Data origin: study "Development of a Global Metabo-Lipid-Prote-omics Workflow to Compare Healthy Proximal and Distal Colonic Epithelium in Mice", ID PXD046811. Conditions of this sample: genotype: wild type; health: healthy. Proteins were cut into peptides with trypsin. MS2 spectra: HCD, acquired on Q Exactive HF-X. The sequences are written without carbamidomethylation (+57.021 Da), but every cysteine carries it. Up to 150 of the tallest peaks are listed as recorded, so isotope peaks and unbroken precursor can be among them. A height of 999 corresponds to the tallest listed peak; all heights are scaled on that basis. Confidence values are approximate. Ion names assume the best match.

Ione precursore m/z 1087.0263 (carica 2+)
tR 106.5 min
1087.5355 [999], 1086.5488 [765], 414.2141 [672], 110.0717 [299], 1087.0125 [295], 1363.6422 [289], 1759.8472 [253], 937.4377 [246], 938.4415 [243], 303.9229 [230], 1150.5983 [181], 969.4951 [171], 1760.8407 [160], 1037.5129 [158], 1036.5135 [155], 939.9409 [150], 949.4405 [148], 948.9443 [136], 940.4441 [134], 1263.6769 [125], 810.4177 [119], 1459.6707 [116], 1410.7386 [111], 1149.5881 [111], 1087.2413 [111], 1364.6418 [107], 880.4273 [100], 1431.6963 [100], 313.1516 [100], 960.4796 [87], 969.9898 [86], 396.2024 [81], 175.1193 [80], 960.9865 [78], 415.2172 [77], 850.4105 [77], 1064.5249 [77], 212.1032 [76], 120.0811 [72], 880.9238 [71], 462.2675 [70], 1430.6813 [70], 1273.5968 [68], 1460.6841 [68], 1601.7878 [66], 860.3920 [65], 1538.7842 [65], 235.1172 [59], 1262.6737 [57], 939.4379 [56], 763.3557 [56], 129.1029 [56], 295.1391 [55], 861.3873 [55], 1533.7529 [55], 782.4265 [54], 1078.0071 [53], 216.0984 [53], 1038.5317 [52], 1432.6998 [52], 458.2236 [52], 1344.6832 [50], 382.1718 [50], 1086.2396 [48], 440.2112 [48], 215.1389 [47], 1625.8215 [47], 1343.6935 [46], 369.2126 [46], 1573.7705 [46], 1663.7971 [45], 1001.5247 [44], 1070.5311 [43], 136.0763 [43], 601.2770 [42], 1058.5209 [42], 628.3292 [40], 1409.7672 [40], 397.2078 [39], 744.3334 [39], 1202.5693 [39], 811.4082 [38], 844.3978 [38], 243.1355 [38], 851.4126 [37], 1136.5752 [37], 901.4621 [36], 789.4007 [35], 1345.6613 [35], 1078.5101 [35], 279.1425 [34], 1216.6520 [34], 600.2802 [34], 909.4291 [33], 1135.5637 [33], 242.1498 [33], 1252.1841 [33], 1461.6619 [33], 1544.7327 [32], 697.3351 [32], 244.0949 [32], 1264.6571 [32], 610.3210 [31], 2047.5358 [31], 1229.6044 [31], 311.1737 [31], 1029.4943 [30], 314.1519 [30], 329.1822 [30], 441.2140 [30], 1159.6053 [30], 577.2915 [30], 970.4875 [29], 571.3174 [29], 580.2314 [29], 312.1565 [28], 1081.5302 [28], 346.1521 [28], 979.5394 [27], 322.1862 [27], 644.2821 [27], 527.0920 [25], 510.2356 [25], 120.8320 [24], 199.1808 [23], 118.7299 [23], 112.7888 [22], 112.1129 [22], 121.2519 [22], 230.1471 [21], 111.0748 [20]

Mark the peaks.
110.0717 -> immonium H; 111.0748 -> immonium H iso1; 120.0811 -> immonium F; 136.0763 -> immonium Y; 175.1193 -> y1; 322.1862 -> y2; 396.2024 -> b3-H2O; 397.2078 -> internal-PEGL; 414.2141 -> b3; 415.2172 -> b3 iso1; 697.3351 -> b6; 782.4265 -> a7; 810.4177 -> b7; 880.4273 -> y15++; 880.9238 -> y15++ iso1; 901.4621 -> y7; 939.9409 -> y16-H2O++; 940.4441 -> y16-H2O++ iso1; 948.9443 -> y16++; 949.4405 -> y16++ iso1; 1064.5249 -> y8; 1078.0071 -> prec-H2O++; 1078.5101 -> prec-H2O++ iso1; 1363.6422 -> y11; 1364.6418 -> y11 iso1; 1533.7529 -> y13; 1759.8472 -> y15; 1760.8407 -> y15 iso1

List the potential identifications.
- YLHPEGLPSDYTMSFLFR (near certain)
Likely interfering peptide: FSPNTSQFLLVSSWDTSVR [z=2] - 462.2675 -> y4; 577.2915 -> y5; 850.4105 -> y7; 937.4377 -> y8; 1036.5135 -> y9; 1149.5881 -> y10; 1262.6737 -> y11